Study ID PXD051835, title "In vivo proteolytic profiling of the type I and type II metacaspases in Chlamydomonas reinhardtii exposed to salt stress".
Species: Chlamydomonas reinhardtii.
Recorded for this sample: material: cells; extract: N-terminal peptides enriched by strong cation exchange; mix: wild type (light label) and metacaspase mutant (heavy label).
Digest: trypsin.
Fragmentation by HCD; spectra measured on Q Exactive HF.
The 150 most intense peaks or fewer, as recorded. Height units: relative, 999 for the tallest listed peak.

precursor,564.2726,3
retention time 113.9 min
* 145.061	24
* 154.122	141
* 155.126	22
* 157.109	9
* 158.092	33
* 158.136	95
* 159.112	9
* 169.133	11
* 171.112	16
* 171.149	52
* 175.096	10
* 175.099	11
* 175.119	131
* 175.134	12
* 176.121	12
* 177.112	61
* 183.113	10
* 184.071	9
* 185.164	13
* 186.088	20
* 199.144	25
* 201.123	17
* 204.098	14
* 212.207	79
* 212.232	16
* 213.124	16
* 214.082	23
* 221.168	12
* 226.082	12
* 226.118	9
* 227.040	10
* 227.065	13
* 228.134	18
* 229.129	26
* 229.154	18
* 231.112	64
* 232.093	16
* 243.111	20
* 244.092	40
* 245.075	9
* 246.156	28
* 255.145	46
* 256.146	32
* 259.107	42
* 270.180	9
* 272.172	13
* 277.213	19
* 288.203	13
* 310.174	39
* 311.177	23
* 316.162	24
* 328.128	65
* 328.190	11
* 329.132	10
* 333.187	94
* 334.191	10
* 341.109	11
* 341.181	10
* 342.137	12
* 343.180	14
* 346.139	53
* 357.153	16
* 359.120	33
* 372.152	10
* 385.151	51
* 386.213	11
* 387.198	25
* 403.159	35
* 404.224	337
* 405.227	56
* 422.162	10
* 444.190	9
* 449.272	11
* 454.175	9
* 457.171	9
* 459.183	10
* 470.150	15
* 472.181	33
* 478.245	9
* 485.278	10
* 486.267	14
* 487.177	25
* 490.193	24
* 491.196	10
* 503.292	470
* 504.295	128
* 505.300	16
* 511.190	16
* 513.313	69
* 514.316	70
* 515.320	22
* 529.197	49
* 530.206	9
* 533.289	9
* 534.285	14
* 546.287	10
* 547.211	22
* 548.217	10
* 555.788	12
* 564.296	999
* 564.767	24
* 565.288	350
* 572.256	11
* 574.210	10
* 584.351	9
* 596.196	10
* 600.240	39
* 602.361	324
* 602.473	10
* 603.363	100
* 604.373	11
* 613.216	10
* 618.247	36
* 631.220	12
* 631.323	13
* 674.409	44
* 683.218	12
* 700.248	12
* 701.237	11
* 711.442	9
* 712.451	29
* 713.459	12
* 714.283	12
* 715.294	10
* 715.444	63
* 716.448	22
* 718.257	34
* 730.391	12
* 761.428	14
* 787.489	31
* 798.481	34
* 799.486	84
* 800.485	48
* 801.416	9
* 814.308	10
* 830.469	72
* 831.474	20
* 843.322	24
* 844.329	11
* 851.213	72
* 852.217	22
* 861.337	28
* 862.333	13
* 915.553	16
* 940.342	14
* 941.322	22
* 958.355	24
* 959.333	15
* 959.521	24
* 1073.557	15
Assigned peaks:
- 145.061: SG internal
- 157.109: y1-H2O+
- 158.092: y1-NH3+
- 171.112: VA internal
- 171.149: VV-CO internal
- 175.119: y1+
- 176.121: y1+ M+1
- 186.088: AN internal
- 199.144: VV internal
- 214.082: SGS-H2O internal
- 226.082: NE-H2O internal
- 227.065: ED-H2O internal
- 229.129: y2-NH3+
- 231.112: a2+
- 232.093: SGS internal
- 244.092: NE internal
- 245.075: ED internal
- 246.156: y2+
- 259.107: b2+
- 270.180: VVA internal
- 316.162: y3-NH3+
- 328.128: b3-H2O+
- 329.132: b3-H2O+ M+1
- 333.187: y3+
- 334.191: y3+ M+1
- 341.109: NED-H2O internal
- 346.139: b3+
- 359.120: NED internal
- 372.152: GANE internal
- 385.151: b4-H2O+
- 386.213: y4-H2O+
- 387.198: y4-NH3+
- 403.159: b4+
- 404.224: y4+
- 405.227: y4+ M+1
- 472.181: b5-H2O+
- 485.278: y5-H2O+
- 486.267: y5-NH3+
- 490.193: b5+
- 491.196: b5+ M+1
- 503.292: y5+
- 504.295: y5+ M+1
- 505.300: y5+ M+2
- 529.197: b6-H2O+
- 530.206: b6-H2O+ M+1
- 547.211: b6+
- 548.217: b6+ M+1
- 584.351: y6-H2O+
- 600.240: b7-H2O+
- 602.361: y6+
- 603.363: y6+ M+1
- 618.247: b7+
- 714.283: b8-H2O+
- 715.444: y7+
- 716.448: y7+ M+1
- 830.469: y8+
- 831.474: y8+ M+1
- 843.322: b9-H2O+
- 844.329: b9-H2O+ M+1
- 861.337: b9+
- 862.333: b9+ M+1
- 958.355: b10-H2O+
- 959.333: b10-NH3+
- 959.521: y9+
- 1073.557: y10+
Rank 1: [-17.0265]-QFSGSGANEDIVVASAR, 0.99
Chemical formula: C71H111N21O27 | Theoretical neutral mass: 1689.7958 Da | Precursor mass error: +0.1 ppm | Backbone bonds with an ion: 15 of 16 | Source protein: 2-isopropylmalate synthase (CHLRE_06g258733v5, A0A2K3DMI3) | Location: 615-631 | Species: Chlamydomonas reinhardtii | Precursor neutral mass: 1689.796 Da | Order taken from the database: Q1-F2